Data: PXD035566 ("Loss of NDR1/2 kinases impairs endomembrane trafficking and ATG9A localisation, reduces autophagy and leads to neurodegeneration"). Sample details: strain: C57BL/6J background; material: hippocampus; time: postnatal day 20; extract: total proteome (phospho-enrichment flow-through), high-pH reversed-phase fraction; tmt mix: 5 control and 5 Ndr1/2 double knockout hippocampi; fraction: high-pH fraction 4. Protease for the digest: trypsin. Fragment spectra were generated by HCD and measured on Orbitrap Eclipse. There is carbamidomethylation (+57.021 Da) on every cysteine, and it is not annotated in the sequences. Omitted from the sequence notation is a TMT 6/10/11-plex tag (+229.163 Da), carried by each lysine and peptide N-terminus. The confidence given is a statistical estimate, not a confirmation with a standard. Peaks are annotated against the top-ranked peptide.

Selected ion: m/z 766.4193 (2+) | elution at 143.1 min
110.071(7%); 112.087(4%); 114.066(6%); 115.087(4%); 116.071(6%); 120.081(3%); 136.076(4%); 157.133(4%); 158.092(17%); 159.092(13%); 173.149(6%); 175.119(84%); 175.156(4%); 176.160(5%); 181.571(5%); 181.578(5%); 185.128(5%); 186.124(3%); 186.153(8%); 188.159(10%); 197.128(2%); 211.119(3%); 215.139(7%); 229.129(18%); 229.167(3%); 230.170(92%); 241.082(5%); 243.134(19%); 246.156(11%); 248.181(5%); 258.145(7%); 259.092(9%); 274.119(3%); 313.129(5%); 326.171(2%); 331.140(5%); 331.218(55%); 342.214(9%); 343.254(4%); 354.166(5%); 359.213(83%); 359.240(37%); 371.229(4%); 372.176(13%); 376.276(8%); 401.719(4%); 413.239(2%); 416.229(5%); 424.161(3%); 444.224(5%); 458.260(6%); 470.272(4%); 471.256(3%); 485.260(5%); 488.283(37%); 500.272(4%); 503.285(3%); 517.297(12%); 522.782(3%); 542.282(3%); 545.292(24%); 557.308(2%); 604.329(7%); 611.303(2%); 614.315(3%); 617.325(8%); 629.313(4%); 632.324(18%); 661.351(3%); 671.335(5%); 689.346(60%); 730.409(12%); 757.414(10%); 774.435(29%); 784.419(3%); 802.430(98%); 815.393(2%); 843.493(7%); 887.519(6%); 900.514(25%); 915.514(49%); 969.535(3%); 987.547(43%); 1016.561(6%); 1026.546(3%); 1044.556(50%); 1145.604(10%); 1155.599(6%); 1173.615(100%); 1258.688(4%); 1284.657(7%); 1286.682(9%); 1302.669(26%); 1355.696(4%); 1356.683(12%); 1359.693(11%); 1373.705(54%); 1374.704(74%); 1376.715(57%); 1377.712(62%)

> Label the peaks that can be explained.
y1+ 175.119 | y2+ 246.156 | y3+ 359.240 | y4+ 488.283 | y5+ 617.325 | y6+ 730.409 | y7+ 843.493 | y8+ 900.514 | y9+ 987.547 | b1+ 359.213 | b2+ 545.292 | b3+ 632.324 | b4+ 689.346 | b5+ 802.430 | b6+ 915.514 | b7+ 1044.556 | b9+ 1286.682 | y1-NH3+ 158.092 | y2-NH3+ 229.129 | y3-NH3+ 342.214 | y4-H2O+ 470.272 | y4-NH3+ 471.256 | y9-H2O+ 969.535 | b3-H2O+ 614.315 | b4-H2O+ 671.335 | b5-H2O+ 784.419 | b7-H2O+ 1026.546 | a1+ 331.218 | a2+ 517.297 | a3+ 604.329 | a4+ 661.351 | a5+ 774.435 | a6+ 887.519 | a7+ 1016.561 | a9+ 1258.688 | p-H2O++ 757.414 | internal-LA-CO 157.133 | internal-LA 185.128 | internal-LE-CO 215.139 | internal-EE-H2O 241.082 | internal-LE 243.134 | internal-SGL 258.145 | internal-EE 259.092 | internal-WS 274.119 | internal-WSG-H2O 313.129 | internal-WSG 331.140 | internal-LEE-H2O 354.166 | internal-SGLL 371.229 | internal-LEE 372.176 | internal-GLLE 413.239 | internal-WSGL 444.224 | internal-LLEE 485.260 | imm(R-NH3) 112.087 | imm(W) 159.092 | whole tag 230.170

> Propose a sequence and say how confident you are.
EWSGLLEELAR, 0.99

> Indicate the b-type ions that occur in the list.
b1, b2, b3, b4, b5, b6, b7 and b9.

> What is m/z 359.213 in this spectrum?
The ion observed at m/z 359.213 is b1+. It represents the first residue (E), charge 1+.